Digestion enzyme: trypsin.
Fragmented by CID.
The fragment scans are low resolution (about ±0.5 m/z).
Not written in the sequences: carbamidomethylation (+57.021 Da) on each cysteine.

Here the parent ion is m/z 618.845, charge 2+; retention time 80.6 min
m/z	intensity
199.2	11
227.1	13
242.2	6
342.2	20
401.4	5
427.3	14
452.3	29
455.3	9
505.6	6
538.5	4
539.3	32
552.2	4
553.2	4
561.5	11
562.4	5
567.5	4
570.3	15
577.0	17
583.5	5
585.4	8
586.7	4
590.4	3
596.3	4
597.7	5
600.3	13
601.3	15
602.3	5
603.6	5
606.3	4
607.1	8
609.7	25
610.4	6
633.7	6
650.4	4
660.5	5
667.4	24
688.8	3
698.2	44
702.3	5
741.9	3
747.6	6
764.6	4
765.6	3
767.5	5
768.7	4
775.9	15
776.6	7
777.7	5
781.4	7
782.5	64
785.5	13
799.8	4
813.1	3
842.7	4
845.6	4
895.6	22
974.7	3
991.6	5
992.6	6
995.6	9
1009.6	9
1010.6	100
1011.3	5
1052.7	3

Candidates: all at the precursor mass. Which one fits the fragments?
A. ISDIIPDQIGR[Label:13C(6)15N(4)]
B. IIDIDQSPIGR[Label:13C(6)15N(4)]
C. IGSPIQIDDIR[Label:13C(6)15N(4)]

The answer is B. b and y ions that find a matching peak: 4 for A, 17 for B and 3 for C.

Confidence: secure
Explained peaks: 199.2 a_2 | 227.1 b_2 | 242.2 y_2 | 342.2 b_3 | 427.3 a_4 | 452.3 y_4 | 455.3 b_4 | 539.3 y_5 | 570.3 b_5 | 609.7 p-H2O 2+ | 650.4 y_6-NH3 | 667.4 y_6 | 767.5 b_7-H2O | 782.5 y_7 | 785.5 b_7 | 895.6 y_8 | 995.6 b_9 | 1010.6 y_9 | 1052.7 b_10